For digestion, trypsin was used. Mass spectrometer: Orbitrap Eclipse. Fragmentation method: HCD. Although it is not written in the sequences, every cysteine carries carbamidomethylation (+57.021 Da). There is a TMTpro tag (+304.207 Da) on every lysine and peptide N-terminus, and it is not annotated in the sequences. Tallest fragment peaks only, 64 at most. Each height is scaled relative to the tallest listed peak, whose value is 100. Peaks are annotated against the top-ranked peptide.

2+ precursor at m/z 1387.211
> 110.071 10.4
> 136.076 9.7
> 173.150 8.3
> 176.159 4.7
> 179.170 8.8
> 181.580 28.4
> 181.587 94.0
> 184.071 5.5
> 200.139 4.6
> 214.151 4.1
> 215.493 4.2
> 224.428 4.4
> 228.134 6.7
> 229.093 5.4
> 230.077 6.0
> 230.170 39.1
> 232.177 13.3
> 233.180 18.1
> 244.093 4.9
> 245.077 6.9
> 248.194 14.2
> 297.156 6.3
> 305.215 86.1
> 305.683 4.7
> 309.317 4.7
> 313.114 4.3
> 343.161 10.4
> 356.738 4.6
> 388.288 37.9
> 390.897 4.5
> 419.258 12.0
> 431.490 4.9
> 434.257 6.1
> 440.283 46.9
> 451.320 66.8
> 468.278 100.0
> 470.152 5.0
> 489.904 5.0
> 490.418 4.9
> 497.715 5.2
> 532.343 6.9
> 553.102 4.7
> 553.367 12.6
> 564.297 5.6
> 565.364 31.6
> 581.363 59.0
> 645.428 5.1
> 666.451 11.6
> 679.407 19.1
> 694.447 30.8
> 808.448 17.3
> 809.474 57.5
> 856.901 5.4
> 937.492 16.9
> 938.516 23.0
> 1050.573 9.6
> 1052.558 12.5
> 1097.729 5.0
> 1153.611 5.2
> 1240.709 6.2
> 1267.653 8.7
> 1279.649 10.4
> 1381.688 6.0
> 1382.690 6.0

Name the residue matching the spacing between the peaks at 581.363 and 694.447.
Here the gap is 113.084, a match for leucine or isoleucine (L/I) with its residue mass of 113.084.

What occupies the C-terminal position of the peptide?
Lysine, K.

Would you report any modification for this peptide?
None to report.

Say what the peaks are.
136.076  imm. Y
200.139  int. NI-CO
228.134  int. NI
229.093  int. NN
230.077  int. ND
244.093  int. EN
245.077  int. DE
305.215  cleaved tag
343.161  int. IND
440.283  a1+
451.320  y1+
468.278  b1+
553.367  a2+
565.364  y2+
581.363  b2+
666.451  a3+
679.407  y3+
694.447  b3+
808.448  y4+
809.474  b4+
937.492  y5+
938.516  b5+
1050.573  y6+
1052.558  b6+
1153.611  b7+
1267.653  b8+
1279.649  y8+
1381.688  b9+
1382.690  b9+ iso1

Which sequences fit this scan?
YLLDENTNNINDIEENNK
Assignment confidence: confident, 99%